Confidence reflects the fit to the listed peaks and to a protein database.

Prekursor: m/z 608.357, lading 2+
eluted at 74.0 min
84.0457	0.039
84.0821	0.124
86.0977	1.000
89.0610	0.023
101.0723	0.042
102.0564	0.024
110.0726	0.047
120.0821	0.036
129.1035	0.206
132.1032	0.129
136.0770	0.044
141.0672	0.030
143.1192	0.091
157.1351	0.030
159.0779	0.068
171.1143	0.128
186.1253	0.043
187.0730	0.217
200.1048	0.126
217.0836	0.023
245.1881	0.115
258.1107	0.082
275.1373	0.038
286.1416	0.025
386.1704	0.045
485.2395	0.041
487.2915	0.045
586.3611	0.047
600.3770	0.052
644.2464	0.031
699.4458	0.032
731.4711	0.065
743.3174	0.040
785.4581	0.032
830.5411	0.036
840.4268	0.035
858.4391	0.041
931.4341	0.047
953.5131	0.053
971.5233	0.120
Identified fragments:
132.1032	y1 +L
245.1881	y2 +I
731.4711	y7
830.5411	y8 +V
187.0730	b2 +GE
258.1107	b3 +A
386.1704	b4 +Q
485.2395	b5 +V
858.4391	b9
971.5233	b10 +L
840.4268	b9-H2O
953.5131	b10-H2O
159.0779	a2
186.1253	int GK
200.1048	int AQ
84.0457	immonium E-H2O
84.0821	immonium K-NH3
86.0977	immonium L/I
101.0723	immonium Q
102.0564	immonium E
Best candidate: GEAQVGKTSLIL (0.99)
Calculated mass: 1214.6871 Da
Matched intensity: 70%
Cleavages seen: 7 of 11
Species: Homo sapiens

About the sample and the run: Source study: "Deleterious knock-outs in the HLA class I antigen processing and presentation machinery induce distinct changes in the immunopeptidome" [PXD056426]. The sample was obtained from Homo sapiens. The sample: strain: HAP1; material: cultured cells; extract: HLA class I immunopeptides (W6/32 immunoprecipitation). The samples were not digested with a protease. Mass spectrometer: Q Exactive HF. Fragmentation method: HCD.